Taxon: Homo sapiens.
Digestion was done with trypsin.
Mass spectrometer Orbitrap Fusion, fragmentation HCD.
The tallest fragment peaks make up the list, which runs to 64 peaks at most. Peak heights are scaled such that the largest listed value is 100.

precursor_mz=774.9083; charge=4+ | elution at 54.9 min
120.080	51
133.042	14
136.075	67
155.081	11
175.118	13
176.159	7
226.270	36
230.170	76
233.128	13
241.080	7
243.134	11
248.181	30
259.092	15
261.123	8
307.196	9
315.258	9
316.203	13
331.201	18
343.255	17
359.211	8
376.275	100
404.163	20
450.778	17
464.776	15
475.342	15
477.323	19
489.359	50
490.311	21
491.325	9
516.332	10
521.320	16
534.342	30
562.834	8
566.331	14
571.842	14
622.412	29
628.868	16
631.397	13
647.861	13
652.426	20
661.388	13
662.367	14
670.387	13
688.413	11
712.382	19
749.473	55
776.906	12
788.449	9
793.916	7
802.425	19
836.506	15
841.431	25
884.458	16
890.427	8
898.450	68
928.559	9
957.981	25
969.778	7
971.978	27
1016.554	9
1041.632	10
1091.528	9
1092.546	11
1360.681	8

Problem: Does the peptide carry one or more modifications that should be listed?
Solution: Yes. On the peptide: a TMT 6/10/11-plex tag on the N-terminus, a TMT 6/10/11-plex tag on K5 and a TMT 6/10/11-plex tag on K18.

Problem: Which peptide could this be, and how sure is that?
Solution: (+229.16)-EQWTK(+229.16)YEEENFYLEPYLK(+229.16)
Probability correct: 99%

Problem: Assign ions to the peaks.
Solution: 376.275 (y1), 489.359 (y2), 652.426 (y3), 749.473 (y4), 359.211 (b1), 566.331 (b5²⁺), 647.861 (b6²⁺), 712.382 (b7²⁺), 776.906 (b8²⁺), 841.431 (b9²⁺), 898.450 (b10²⁺), 971.978 (b11²⁺), 233.128 (int(PY-CO)), 241.080 (int(EE-H2O)), 243.134 (int(LE)), 259.092 (int(EE)), 261.123 (int(PY)), 120.080 (immonium F), 136.075 (immonium Y), 230.170 (whole tag)

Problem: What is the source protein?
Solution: Cytochrome b-c1 complex subunit 7 (UQCRB, P14927), residues 79 to 96.

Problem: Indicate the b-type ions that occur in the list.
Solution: b1, b5, b6, b7, b8, b9, b10 and b11.

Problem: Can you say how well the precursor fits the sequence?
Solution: Theoretical m/z 774.9098; mass error -1.9 ppm.

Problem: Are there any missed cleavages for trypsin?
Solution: Yes; the enzyme missed 1, after K5.